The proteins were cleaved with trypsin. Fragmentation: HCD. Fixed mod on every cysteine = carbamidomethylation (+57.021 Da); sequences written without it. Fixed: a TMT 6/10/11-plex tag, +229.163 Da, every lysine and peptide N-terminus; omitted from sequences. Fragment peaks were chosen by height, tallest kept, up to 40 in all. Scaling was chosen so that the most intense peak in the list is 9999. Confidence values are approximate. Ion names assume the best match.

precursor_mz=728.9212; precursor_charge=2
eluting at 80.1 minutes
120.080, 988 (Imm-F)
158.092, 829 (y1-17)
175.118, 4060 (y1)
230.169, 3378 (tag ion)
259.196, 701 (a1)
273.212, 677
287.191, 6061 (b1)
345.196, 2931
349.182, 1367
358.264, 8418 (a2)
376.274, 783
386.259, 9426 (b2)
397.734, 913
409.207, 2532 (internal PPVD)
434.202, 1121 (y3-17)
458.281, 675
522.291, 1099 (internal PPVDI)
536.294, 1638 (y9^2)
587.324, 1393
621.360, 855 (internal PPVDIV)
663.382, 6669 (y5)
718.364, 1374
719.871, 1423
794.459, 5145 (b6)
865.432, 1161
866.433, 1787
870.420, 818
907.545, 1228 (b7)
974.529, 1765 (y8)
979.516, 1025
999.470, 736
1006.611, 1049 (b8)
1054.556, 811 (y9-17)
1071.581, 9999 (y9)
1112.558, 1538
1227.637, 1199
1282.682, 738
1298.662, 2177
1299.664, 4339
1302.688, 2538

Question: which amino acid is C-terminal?
Arginine (R)

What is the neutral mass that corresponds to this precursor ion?
That works out to 1455.828 Da: (m/z − 1.00728) × 2.

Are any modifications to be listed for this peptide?
No reportable modification.

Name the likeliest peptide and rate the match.
1) GVPPVDIVFER - 0.99
Another precursor seems to contribute: DIEMFLESSR [z=2] - y3 = 349.182 | b2 = 458.281 | b3 = 587.324 | b4 = 718.364 | b5 = 865.432